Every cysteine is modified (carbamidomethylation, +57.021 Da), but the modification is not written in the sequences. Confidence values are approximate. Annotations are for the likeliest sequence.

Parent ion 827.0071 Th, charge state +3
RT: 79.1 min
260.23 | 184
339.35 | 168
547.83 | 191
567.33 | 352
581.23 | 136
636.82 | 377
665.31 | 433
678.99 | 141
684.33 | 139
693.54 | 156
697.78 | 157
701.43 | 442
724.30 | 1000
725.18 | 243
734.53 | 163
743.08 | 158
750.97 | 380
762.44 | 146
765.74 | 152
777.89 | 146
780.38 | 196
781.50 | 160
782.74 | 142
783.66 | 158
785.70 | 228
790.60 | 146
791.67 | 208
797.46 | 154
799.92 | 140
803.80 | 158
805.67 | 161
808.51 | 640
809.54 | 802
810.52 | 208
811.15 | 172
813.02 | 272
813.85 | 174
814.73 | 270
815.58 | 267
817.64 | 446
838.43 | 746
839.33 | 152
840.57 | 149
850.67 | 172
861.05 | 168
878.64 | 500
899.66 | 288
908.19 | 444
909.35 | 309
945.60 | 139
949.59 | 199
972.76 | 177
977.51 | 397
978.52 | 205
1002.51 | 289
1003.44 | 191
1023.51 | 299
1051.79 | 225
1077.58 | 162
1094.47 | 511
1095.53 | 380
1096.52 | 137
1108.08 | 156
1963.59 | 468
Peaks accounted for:
- y5, 724.30
- y6 +N, 838.43
- y8 +NA, 1023.51
- y9 +A, 1094.47
- y9^2+, 547.83
- y12^2+ +NYI, 743.08
- y14^2+ +QS, 850.67
- b6, 665.31
- b7 +D, 780.38
- b11^2+, 636.82
- b12^2+ +I, 693.54
- b14^2+ +AN, 785.70
- b16^2+ +AN, 878.64
- y9-NH3, 1077.58
- b12-H2O^2+, 684.33
- y15^2+ or b8, 908.19
- y5 isotope, 725.18
- y6 isotope, 839.33
- y9 isotope, 1095.53
Proposed peptide: SCCTGVDQSNYIANANPECYR
Confidence: probable
Modifications: only the fixed ones
Precursor mass error: -0.2 ppm
Residues whose order the peaks leave open: S1-V6, Q8-S9, N10-Y11, P17-R21

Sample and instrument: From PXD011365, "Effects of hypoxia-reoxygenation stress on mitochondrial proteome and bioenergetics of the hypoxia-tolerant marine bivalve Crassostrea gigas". Source species: Magallana gigas. Sample conditions: material: gill mitochondria; extract: phosphoprotein-enriched mitochondrial proteins. For digestion, trypsin was used. The technique used to fragment the peptides was CID. The fragment scans are low resolution (about ±0.5 m/z).